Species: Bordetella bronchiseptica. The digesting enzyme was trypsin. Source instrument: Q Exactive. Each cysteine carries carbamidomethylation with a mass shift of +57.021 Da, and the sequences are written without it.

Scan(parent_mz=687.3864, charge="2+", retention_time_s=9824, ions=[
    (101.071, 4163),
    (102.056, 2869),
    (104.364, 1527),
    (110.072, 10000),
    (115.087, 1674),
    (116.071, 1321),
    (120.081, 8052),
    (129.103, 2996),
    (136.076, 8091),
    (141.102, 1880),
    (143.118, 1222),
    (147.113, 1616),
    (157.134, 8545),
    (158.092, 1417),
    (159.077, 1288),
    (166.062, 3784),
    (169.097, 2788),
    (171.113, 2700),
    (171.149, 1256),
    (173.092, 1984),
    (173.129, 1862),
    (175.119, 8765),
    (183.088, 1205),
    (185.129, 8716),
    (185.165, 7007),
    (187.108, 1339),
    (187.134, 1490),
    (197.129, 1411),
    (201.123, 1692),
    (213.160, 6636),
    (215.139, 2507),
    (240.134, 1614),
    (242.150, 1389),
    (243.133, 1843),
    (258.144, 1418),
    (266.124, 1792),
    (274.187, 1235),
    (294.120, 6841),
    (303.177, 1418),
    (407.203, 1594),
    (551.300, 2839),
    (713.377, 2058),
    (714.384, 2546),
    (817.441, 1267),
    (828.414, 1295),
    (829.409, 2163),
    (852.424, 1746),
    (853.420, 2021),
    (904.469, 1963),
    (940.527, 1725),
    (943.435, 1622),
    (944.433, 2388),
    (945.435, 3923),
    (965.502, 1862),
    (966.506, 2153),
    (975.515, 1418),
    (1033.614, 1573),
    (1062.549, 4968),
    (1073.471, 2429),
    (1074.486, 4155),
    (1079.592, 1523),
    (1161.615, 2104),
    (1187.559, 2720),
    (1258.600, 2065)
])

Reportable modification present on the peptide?
No, none to report.

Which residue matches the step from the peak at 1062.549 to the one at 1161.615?
The match is valine (V): gap 99.066, residue mass 99.068.

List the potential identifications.
VLVSASTLEAEVR
Estimated confidence: very high, 99%

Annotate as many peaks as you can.
* 102.056 = Imm-E
* 158.092 = y1-17
* 175.119 = y1
* 185.165 = a2
* 213.160 = b2
* 274.187 = y2
* 817.441 = y7
* 904.469 = y8
* 975.515 = y9
* 1062.549 = y10
* 1161.615 = y11